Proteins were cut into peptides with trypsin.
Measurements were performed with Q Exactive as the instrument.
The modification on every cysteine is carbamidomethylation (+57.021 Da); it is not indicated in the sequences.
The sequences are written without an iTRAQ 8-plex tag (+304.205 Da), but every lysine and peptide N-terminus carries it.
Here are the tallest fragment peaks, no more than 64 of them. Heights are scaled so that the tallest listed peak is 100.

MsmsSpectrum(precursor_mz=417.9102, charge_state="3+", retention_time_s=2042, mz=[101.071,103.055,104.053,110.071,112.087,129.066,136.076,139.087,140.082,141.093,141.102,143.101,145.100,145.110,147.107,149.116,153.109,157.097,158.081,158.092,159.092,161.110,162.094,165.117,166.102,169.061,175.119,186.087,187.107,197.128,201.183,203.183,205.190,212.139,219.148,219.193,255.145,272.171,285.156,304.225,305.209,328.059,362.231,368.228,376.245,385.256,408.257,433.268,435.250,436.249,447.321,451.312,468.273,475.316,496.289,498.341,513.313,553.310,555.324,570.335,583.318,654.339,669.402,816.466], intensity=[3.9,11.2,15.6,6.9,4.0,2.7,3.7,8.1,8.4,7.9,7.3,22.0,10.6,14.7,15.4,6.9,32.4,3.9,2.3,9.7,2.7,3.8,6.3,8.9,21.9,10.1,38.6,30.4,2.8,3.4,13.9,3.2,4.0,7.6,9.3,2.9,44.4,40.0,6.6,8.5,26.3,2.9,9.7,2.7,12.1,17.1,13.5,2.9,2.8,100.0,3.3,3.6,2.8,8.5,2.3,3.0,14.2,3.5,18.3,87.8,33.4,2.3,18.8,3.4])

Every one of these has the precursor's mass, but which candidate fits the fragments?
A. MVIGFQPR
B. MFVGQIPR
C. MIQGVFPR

Best fit: B
Matched b and y ions: 4 for A, 9 for B and 4 for C.

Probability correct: 99%
Peak assignments: 175.119 is y1, 272.171 is y2, 385.256 is y3, 513.313 is y4, 570.335 is y5, 669.402 is y6, 816.466 is y7, 436.249 is b1, 583.318 is b2, 158.092 is y1-NH3, 255.145 is y2-NH3, 368.228 is y3-NH3, 496.289 is y4-NH3, 553.310 is y5-NH3, 408.257 is a1, 555.324 is a2, 157.097 is int VG, 186.087 is int GQ, 285.156 is int VGQ, 101.071 is Q immonium, 104.053 is M immonium, 112.087 is R-NH3 immonium